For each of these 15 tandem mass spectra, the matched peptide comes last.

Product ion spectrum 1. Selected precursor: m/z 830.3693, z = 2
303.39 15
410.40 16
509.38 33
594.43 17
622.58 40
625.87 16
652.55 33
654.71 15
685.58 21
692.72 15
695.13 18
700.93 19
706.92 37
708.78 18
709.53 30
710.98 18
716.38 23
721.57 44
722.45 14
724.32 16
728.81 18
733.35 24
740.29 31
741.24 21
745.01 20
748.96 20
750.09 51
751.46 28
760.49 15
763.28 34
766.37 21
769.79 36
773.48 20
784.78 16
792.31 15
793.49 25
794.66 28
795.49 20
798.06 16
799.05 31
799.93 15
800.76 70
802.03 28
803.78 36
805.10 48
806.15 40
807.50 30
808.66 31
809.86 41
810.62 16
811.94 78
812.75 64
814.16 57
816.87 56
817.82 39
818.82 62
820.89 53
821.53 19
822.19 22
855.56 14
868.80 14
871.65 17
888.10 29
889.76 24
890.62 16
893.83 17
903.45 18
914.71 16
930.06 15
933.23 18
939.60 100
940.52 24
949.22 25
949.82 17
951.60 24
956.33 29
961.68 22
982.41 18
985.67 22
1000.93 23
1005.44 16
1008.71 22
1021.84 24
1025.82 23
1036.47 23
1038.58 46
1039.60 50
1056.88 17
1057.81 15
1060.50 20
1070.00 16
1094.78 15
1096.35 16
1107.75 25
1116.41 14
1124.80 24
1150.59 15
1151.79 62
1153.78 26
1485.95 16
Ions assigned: 939.60 y8, 1151.79 y10, 1038.58 y9, 721.57 b6, 622.58 b5, 652.55 y5, 509.38 b4, 709.53 y6, 807.50 y7-NH3, 940.52 y8+i, 951.60 b8, 1008.71 b9, 821.53 precursor-H2O^2, 1485.95 b13, 410.40 b3, 303.39 y2, 722.45 b6+i
Top candidate: DFFVLVDDGSM[Oxidation]DQR
How sure: 99%

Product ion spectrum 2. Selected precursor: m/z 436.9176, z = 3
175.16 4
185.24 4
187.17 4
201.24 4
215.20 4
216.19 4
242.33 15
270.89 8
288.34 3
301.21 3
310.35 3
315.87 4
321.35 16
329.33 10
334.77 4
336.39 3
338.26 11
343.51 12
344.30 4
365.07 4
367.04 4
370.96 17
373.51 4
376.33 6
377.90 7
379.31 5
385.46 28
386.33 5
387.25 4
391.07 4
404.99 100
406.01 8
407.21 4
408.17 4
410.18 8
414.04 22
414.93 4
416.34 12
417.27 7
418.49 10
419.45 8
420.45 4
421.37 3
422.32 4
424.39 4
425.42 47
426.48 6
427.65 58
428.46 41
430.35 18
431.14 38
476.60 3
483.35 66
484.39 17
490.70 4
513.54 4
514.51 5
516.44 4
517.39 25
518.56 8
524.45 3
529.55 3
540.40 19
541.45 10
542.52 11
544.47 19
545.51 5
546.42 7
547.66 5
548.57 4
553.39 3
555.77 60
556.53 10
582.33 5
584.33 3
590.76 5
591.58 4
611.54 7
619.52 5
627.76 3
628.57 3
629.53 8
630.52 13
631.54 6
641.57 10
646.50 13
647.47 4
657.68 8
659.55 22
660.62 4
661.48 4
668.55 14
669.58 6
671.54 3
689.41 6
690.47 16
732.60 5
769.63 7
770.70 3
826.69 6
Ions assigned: 404.99 b8-H2O^2, 483.35 y5, 427.65 y9^2, 431.14 precursor-H2O^3, 385.46 b7^2, 414.04 b8^2, 540.40 y6, 484.39 y5+i, 321.35 y7^2, 242.33 y5^2, 668.55 b6, 418.49 y9-H2O^2, 329.33 y3, 641.57 y7, 769.63 b7, 826.69 b8, 669.58 b6+i, 175.16 y1, 770.70 b7+i
Top candidate: RAEVVITGPGPGR
How sure: 99%

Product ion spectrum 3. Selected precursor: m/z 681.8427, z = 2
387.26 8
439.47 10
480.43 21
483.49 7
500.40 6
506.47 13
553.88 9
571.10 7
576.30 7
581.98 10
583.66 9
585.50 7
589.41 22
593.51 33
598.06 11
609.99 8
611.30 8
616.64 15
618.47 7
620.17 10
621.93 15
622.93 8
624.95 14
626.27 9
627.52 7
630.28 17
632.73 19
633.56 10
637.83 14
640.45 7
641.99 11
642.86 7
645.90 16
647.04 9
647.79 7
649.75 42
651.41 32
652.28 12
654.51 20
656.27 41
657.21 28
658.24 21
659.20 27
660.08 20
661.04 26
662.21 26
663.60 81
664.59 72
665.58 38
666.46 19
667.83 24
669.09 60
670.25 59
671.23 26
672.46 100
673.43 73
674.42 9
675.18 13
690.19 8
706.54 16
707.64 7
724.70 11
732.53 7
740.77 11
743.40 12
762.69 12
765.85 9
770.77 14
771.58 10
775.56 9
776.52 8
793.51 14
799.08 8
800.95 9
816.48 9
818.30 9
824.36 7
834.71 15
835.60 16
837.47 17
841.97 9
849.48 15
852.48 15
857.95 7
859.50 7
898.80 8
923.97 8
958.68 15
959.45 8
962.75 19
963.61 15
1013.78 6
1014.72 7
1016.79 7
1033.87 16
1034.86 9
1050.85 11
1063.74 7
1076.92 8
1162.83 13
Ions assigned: 672.46 precursor-H2O^2, 593.51 y5, 962.75 y8, 1033.87 y9, 706.54 y6, 958.68 b9, 834.71 y7, 506.47 y4, 1162.83 y10, 1034.86 y9+i, 387.26 y3-H2O, 1016.79 y9-NH3, 707.64 y6+i, 640.45 b6-NH3
Top candidate: SLEAQQLSTEEK
How sure: 99%

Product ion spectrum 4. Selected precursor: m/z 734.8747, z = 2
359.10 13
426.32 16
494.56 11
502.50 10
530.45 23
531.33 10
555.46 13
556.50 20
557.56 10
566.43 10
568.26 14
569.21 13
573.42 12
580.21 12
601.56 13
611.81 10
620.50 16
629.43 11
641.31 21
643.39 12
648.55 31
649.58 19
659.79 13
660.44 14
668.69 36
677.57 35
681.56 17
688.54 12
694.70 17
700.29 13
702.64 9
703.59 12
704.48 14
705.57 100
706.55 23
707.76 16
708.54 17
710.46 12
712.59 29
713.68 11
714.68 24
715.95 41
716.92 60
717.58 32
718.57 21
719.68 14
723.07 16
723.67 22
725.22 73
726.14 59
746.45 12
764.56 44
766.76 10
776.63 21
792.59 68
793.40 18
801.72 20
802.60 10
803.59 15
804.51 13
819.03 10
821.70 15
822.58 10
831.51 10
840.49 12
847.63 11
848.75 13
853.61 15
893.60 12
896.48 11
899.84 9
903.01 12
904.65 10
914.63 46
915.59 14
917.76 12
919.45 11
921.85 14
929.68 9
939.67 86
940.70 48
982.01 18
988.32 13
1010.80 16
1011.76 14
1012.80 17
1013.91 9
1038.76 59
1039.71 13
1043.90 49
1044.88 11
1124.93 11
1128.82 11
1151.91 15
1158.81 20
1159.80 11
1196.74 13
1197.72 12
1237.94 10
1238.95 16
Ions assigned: 705.57 y7, 939.67 y9, 792.59 y8, 1038.76 y10, 940.70 y9+i, 764.56 b7, 677.57 b6, 648.55 y6, 706.55 y7+i, 530.45 b5, 793.40 y8+i, 1151.91 y11, 803.59 b8-H2O, 1039.71 y10+i, 688.54 y7-NH3, 502.50 a5, 531.33 b5+i
Top candidate: STEIVFSGPTFAGR
How sure: 99%

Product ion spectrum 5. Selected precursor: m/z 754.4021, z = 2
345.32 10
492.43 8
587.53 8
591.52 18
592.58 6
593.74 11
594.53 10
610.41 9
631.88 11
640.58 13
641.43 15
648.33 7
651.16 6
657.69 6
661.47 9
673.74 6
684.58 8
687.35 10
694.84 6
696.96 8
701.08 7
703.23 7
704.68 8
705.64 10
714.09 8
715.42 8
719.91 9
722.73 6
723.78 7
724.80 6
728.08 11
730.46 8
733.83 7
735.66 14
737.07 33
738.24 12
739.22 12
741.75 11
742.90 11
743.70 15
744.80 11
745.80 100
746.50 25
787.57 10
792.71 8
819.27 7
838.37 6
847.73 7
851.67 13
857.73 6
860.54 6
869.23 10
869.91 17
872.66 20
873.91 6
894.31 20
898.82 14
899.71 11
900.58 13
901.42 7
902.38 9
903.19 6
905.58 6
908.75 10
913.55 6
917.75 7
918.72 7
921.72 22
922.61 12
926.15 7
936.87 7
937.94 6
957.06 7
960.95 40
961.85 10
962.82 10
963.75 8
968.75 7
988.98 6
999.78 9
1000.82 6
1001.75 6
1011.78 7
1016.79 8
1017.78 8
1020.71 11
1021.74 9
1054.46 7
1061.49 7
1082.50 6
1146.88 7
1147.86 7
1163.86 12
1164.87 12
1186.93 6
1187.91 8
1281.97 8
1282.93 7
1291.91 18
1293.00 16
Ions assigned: 745.80 precursor-H2O^2, 641.43 y11^2, 1020.71 y9, 345.32 y3, 661.47 y6, 1021.74 y9+i, 587.53 b5
Top candidate: LLNFVEMNTTGLR
How sure: 98%

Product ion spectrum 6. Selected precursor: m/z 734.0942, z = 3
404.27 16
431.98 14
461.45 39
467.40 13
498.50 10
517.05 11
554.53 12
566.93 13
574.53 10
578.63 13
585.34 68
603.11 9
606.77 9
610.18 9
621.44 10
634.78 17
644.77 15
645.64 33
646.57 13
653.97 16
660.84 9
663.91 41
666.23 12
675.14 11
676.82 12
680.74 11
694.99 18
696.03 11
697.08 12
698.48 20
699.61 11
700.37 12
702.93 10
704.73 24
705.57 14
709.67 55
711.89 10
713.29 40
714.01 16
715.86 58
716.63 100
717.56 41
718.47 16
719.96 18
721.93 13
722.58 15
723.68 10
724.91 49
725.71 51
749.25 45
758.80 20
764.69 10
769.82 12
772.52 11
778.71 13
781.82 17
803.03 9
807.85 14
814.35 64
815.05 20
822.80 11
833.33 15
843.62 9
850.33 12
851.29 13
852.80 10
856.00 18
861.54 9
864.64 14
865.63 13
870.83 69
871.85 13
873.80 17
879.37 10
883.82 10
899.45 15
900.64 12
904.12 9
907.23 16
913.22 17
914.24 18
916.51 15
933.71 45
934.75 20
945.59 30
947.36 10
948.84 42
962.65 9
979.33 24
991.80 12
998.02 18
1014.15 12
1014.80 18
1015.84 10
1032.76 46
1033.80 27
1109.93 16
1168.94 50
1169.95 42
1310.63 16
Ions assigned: 870.83 b18^2, 585.34 y12^2, 814.35 b17^2, 1168.94 y12, 1032.76 b11, 933.71 b10, 948.84 b20^2, 1169.95 y12+i, 713.29 b15-H2O^2, 461.45 y5, 645.64 y7, 1033.80 b11+i, 758.80 y8, 934.75 b10+i, 634.78 y13^2, 899.45 b19^2, 778.71 b16^2, 646.57 y7+i, 517.05 b11^2, 574.53 y6
Top candidate: ASAM[Oxidation]ATSILAVPVTILALGVASK
How sure: 90%

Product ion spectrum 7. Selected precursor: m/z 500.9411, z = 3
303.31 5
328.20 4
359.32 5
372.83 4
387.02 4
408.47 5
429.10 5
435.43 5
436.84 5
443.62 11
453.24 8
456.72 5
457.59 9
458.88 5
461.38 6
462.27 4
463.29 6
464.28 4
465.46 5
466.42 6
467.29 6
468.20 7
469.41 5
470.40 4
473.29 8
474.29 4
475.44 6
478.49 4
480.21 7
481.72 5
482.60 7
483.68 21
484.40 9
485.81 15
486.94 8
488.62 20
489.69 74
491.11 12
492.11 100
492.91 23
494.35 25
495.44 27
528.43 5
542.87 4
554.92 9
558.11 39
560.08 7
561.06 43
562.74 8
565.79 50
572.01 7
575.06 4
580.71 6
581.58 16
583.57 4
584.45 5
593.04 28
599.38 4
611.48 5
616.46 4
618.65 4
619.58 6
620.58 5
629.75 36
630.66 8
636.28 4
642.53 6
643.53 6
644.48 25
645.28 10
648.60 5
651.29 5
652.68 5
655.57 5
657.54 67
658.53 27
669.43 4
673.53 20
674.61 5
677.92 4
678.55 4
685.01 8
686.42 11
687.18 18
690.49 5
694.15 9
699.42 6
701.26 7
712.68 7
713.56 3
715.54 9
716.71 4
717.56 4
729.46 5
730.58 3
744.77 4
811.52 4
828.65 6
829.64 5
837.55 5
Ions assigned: 629.75 y11^2, 673.53 y6, 443.62 y8^2 or b8^2, 694.15 y12^2, 674.61 y6+i
Top candidate: NEDKELVGKPLMK
How sure: 90%

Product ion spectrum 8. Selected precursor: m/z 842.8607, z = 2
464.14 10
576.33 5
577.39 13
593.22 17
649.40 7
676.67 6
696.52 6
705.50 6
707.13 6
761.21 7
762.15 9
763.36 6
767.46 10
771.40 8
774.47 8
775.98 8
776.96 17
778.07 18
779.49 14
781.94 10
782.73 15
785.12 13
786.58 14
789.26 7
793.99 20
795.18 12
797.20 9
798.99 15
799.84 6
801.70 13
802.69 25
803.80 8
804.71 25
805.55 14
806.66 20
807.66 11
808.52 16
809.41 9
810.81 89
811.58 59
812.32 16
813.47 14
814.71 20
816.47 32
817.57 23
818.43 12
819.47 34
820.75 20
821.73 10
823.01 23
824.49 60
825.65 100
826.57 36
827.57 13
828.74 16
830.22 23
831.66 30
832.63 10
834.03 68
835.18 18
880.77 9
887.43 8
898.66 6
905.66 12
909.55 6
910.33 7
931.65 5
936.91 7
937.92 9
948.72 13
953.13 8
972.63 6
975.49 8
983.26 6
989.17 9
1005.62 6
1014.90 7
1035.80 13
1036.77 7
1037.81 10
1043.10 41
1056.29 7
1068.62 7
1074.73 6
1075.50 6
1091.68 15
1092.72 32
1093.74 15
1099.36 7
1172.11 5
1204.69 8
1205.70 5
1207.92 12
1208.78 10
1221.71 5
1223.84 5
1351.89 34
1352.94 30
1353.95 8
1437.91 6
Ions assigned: 834.03 precursor-H2O^2, 1351.89 y13, 819.47 y7, 1092.72 y10, 1352.94 y13+i, 593.22 b5, 1093.74 y10+i, 577.39 y5, 948.72 y8, 1035.80 y9, 1204.69 b11-NH3, 1036.77 y9+i, 705.50 y6, 676.67 y13^2, 1437.91 b13, 1074.73 y10-H2O, 1221.71 b11, 931.65 y8-NH3, 1205.70 b11-NH3+i
Top candidate: WM[Oxidation]GSDGSENQLSETK
How sure: 99%

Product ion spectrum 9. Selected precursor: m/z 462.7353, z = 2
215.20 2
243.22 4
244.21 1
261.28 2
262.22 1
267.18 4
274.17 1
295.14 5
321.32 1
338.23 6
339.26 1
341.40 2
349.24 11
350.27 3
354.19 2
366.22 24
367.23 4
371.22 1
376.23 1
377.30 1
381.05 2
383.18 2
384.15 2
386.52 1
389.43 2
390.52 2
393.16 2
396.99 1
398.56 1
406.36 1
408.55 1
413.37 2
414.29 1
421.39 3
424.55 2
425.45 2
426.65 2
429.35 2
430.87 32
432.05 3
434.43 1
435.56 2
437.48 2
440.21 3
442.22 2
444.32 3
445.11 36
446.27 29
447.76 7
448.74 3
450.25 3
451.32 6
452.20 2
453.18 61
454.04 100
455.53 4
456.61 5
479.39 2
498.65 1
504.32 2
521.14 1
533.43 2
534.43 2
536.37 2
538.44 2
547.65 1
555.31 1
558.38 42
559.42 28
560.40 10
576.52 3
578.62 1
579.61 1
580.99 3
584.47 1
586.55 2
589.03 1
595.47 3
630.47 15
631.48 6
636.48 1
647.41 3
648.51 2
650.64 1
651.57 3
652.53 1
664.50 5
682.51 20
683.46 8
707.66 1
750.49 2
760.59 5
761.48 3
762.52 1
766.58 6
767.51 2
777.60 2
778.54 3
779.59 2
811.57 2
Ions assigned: 454.04 precursor-H2O^2, 446.27 y4, 559.42 y5, 366.22 b3, 630.47 y6, 349.24 b3-NH3, 560.40 y5+i, 338.23 a3, 451.32 a4, 631.48 y6+i, 664.50 b6, 295.14 b2, 367.23 b3+i, 243.22 y2-H2O, 267.18 a2, 778.54 b7, 350.27 b3-NH3+i, 647.41 b6-NH3, 429.35 y4-NH3, 479.39 b4, 779.59 b7+i
Top candidate: M[Oxidation]FALGQNK
How sure: 99%

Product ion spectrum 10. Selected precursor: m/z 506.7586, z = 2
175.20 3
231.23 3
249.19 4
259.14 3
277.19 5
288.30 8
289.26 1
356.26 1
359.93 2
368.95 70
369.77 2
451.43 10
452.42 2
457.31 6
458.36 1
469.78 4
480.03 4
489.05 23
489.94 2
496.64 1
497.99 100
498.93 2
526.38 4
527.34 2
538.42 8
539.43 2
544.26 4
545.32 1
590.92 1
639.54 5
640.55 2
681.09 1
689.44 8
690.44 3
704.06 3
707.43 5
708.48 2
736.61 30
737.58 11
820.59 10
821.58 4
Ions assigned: 497.99 precursor-H2O^2, 368.95 y6^2, 736.61 y6, 737.58 y6+i, 451.43 y3, 820.59 b7-H2O, 288.30 y2, 538.42 y4, 457.31 b4-H2O, 277.19 b2, 707.43 b6-H2O, 639.54 y5, 821.58 b7-H2O+i, 249.19 a2, 544.26 b5-H2O, 175.20 y1, 259.14 b2-H2O, 452.42 y3+i, 539.43 y4+i, 708.48 b6-H2O+i, 640.55 y5+i, 458.36 b4-H2O+i, 356.26 b3-H2O, 545.32 b5-H2O+i
Top candidate: EFPTSYIR
How sure: 99%

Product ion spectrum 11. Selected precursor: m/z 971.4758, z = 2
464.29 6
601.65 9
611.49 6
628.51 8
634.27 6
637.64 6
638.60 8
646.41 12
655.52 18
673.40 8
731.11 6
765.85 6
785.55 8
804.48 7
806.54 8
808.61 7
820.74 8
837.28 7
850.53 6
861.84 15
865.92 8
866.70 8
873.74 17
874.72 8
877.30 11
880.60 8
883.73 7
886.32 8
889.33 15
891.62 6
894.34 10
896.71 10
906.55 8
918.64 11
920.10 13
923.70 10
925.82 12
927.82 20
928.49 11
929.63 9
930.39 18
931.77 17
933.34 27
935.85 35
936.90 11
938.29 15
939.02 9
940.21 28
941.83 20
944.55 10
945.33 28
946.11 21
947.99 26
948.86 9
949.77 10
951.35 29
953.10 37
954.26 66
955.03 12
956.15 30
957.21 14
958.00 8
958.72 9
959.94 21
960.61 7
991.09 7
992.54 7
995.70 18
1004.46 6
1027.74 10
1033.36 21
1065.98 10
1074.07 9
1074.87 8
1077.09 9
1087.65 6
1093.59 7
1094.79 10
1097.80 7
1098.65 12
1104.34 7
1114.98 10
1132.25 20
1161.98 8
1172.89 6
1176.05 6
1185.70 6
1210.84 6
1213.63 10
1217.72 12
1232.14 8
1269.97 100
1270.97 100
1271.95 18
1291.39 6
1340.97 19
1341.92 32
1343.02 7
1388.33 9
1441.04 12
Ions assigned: 1269.97 y13, 1270.97 y13+i, 1340.97 y14, 655.52 b8-H2O, 873.74 y9, 785.55 y8-NH3, 673.40 b8, 874.72 y9+i, 1172.89 y12, 464.29 y4
Top candidate: GETSGAVAPPSDAPAAVSTEK
How sure: 90%

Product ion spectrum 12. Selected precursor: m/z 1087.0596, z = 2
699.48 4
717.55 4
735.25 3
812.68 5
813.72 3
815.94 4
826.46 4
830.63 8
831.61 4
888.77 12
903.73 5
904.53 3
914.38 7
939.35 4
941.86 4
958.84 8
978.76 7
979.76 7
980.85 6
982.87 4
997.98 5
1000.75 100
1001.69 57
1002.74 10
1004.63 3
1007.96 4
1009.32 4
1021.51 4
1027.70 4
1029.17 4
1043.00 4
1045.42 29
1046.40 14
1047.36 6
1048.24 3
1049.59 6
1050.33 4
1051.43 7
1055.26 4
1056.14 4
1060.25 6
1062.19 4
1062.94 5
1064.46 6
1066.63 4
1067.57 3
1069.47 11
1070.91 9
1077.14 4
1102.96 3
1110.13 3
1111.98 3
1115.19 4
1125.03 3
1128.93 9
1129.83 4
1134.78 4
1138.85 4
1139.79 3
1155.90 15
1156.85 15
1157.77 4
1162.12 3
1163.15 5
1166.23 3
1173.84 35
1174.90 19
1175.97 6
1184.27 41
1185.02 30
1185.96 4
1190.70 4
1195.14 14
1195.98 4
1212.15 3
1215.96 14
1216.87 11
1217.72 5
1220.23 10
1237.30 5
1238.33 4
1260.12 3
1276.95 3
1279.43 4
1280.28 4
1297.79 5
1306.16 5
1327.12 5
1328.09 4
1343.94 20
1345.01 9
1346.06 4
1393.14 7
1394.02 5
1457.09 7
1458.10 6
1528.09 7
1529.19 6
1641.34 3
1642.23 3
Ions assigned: 1000.75 y10, 1001.69 y10+i, 1173.84 b12, 1343.94 y13, 1174.90 b12+i, 1156.85 b12-NH3, 1155.90 b12-H2O, 1215.96 y12, 1216.87 y12+i, 1345.01 y13+i, 1128.93 y11, 830.63 b9, 958.84 b10, 1528.09 y15, 1457.09 y14, 1458.10 y14+i, 1529.19 y15+i, 812.68 b9-H2O, 903.73 y9, 1027.70 b11-H2O, 1157.77 b12-NH3+i, 717.55 b8, 1129.83 y11+i, 941.86 b10-NH3, 831.61 b9+i, 813.72 b9-H2O+i, 904.53 y9+i
Top candidate: GGGPTYLAIQSQPPGSVMGSLR
How sure: 90%

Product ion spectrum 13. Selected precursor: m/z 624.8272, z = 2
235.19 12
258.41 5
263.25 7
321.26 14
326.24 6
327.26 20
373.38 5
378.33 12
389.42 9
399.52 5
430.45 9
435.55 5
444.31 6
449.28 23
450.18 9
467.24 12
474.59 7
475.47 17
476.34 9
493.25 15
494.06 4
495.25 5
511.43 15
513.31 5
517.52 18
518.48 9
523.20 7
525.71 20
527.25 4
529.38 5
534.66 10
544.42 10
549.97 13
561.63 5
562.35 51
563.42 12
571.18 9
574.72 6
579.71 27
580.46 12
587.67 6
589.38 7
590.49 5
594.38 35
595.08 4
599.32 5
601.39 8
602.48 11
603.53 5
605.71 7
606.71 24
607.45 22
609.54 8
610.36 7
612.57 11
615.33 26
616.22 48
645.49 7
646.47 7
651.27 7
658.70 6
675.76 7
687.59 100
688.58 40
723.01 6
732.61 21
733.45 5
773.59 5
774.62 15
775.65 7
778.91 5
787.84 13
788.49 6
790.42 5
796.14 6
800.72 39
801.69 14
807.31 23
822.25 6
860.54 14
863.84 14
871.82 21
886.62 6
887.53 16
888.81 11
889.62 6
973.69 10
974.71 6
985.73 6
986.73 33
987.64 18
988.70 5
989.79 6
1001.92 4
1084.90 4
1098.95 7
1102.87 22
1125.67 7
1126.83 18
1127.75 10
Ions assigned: 687.59 y6, 562.35 b5, 616.22 precursor-H2O^2, 688.58 y6+i, 800.72 y7, 986.73 y9, 449.28 b4, 1102.87 b10, 732.61 b7, 871.82 y8, 987.64 y9+i, 517.52 y4, 860.54 b8, 801.69 y7+i, 563.42 b5+i, 235.19 a2, 378.33 b3, 612.57 y5-H2O, 973.69 b9, 544.42 b5-H2O, 389.42 y3, 450.18 b4+i, 601.39 b6-H2O, 263.25 b2, 974.71 b9+i, 733.45 b7+i, 258.41 y2-H2O
Top candidate: DFDALGLQLEK
How sure: 99%

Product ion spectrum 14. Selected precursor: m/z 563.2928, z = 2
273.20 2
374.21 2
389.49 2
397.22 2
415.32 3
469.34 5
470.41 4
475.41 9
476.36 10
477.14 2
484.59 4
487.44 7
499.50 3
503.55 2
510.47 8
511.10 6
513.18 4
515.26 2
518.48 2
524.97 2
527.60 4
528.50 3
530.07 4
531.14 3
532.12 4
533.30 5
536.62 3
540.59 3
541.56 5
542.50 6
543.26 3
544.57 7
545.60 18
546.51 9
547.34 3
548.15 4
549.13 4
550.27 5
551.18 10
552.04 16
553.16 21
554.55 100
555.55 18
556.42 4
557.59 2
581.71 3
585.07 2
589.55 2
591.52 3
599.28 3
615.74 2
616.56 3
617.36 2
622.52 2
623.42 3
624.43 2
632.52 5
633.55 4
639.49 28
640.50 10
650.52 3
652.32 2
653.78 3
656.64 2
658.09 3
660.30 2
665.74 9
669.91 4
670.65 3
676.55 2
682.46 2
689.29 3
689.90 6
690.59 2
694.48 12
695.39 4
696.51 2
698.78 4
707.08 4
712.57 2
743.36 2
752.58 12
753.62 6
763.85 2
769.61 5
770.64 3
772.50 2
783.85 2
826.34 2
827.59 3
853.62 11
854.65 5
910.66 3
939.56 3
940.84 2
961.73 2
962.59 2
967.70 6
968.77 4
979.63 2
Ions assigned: 554.55 precursor-H2O^2, 639.49 y5, 752.58 y6, 853.62 y7, 476.36 y4, 640.50 y5+i, 475.41 y8-H2O^2, 487.44 b5, 967.70 y8, 753.62 y6+i, 469.34 b5-H2O, 854.65 y7+i, 968.77 y8+i, 650.52 b6, 979.63 b9, 374.21 b4, 273.20 b3
Top candidate: TGNTLYSLEK
How sure: 99%

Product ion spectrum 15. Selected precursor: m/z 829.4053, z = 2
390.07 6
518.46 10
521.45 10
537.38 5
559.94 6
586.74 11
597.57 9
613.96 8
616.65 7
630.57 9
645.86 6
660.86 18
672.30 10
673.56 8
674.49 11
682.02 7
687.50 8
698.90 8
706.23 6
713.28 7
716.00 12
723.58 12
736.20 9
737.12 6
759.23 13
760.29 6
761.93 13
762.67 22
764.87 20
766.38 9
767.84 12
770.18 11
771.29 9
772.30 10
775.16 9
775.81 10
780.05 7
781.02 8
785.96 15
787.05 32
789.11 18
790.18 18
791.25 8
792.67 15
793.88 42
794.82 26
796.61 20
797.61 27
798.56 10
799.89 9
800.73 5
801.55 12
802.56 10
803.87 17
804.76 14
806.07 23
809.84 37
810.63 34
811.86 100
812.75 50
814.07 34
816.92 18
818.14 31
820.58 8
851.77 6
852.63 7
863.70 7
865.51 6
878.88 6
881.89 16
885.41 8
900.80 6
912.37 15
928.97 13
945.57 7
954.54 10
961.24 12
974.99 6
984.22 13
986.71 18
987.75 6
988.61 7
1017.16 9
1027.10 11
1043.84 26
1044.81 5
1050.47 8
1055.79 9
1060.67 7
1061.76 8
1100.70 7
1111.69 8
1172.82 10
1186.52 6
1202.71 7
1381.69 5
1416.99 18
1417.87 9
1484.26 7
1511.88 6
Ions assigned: 1043.84 y11, 1416.99 y14, 986.71 y10, 674.49 y7, 518.46 y5, 1172.82 y12, 672.30 b6, 1417.87 y14+i, 597.57 b5-H2O, 820.58 precursor-H2O^2, 1511.88 b15, 987.75 y10+i, 1044.81 y11+i
Top candidate: LQEDEGPQSGVQSGVK
How sure: 90%

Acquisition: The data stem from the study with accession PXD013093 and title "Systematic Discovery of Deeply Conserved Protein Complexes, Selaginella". Sampled organism(s): Selaginella moellendorffii. The protein sample was treated with trypsin for digestion. Data acquired on Orbitrap Fusion Lumos. Fragment m/z values are accurate only to about 0.5.